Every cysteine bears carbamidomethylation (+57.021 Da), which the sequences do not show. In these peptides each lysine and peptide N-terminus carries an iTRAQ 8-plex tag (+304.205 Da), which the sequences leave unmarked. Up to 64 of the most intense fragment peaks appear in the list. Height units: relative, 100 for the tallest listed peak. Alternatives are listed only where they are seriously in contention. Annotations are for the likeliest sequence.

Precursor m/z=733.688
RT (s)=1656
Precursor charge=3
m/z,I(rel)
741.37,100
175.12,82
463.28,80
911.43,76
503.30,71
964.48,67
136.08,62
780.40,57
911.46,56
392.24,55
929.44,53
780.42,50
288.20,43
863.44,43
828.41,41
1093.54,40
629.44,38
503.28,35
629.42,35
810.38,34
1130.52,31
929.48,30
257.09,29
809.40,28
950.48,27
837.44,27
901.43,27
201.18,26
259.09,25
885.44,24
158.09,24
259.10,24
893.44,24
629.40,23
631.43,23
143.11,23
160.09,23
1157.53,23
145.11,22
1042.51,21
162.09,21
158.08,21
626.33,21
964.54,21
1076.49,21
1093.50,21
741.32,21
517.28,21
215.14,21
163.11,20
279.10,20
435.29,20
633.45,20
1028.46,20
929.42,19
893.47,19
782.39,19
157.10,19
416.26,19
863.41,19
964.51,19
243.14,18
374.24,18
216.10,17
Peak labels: 175.12 [y(1)+ +R]; 288.20 [y(2)+ +I]; 416.26 [y(3)+ +Q]; 503.30 [y(4)+ +S]; 780.40 [y(6)+ +NY]; 1028.46 [y(8)+ +TM[Oxidation]]; 1157.53 [y(9)+ +E]; 392.24 [b(1)+ +S]; 463.28 [b(2)+ +A]; 741.37 [b(4)+ +YD]; 828.41 [b(5)+ +S]; 929.44 [b(6)+ +T]; 158.09 [y(1)-NH3+]; 243.14 [y(4)-H2O++]; 964.48 [y(8)-CH4SO+]; 810.38 [b(5)-H2O+]; 911.43 [b(6)-H2O+]; 435.29 [a(2)+]; 216.10 [SQ internal]; 279.10 [YD internal]; 136.08 [imm Y]
Best hit: SAYDSTIETM[Oxidation]NYSQIR
ID confidence: 99%
PTMs: oxidation on M10; Elemental formula: C86[13C]7H147N24[15N]O34S; Calculated monoisotopic mass: 2198.0468 Da; Share of listed intensity explained: 47%; Protein: ATP-citrate synthase (ACLY, A0ABI8A244); Residues: 591-606; Precursor neutral mass: 2198.042 Da; Order not fixed by the main ion series: Y3-D4, T9-M10, N11-Y12

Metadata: The sample derives from Felis catus. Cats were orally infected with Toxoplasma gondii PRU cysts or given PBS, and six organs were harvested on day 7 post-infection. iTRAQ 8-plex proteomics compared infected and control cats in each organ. The sample: time: 7 days post-infection. Proteolysis: trypsin. Note that the instrument was TripleTOF 5600.